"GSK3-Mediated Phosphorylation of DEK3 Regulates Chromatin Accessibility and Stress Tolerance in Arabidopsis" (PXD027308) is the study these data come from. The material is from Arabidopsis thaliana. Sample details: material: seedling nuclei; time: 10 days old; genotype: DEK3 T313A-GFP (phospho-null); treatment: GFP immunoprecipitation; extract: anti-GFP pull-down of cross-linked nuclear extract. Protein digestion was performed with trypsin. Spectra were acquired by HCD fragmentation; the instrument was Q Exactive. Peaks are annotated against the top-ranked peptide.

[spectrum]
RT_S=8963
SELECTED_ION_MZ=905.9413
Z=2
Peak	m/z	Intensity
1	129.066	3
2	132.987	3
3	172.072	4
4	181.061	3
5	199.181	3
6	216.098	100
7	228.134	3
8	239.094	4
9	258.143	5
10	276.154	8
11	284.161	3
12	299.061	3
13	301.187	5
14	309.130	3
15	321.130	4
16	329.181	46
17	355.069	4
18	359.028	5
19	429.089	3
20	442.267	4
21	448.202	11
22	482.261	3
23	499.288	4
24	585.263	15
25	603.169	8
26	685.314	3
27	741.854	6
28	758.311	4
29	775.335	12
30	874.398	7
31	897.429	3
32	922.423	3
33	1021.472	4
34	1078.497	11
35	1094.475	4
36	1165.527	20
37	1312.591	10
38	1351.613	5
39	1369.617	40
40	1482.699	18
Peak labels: y2 +EK (276.154), y4 +GD (448.202), y5 +H (585.263), y6 +W(+3.99) (775.335), y7 +V (874.398), y8 +F (1021.472), y9 +G (1078.497), y10 +S (1165.527), y11 +F (1312.591), y12 +G (1369.617), y12++ (685.314), y13 +L (1482.699), y13++ (741.854), b2 +TN (216.098), b3 +I (329.181), b4 +L (442.267), b5 +G (499.288), y2-H2O (258.143), y6-NH3 (758.311), y12-H2O (1351.613), b5-NH3 (482.261), a3 (301.187), p-NH3++ (897.429), internal NI (228.134)
Top hit: TNILGFSGFVW(+3.99)HGDEK (highly likely, 90%)
Precursor error: -0.3 ppm | Matched intensity: 85% | Bond coverage: 12 of 15 | Order not shown by the fragments: T1-N2, G13-D14, E15-K16